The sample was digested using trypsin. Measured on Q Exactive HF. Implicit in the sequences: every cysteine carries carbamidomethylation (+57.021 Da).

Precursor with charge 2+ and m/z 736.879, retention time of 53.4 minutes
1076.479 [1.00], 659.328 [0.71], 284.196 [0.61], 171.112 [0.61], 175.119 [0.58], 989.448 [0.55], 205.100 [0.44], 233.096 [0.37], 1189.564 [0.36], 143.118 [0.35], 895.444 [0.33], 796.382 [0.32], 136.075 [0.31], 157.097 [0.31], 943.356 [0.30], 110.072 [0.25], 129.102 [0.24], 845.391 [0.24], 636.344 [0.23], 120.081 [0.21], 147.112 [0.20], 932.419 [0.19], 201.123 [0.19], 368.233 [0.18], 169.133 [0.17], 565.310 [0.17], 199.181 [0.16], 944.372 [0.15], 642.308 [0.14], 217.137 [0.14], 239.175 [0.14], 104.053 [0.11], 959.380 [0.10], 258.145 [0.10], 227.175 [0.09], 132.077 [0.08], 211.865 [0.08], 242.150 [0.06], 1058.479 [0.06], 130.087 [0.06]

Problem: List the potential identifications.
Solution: AVILSGSGEPCQVR, probability 99%

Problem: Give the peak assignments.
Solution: 143.118 a(2), 171.112 b(2), 175.119 y(1), 199.181 int IL-CO, 201.123 int LS, 227.175 int IL, 258.145 int LSG, 284.196 b(3), 642.308 y(5)-NH3, 659.328 y(5), 845.391 y(7), 932.419 y(8), 989.448 y(9), 1076.479 y(10), 1189.564 y(11)

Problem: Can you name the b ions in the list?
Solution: b2 and b3.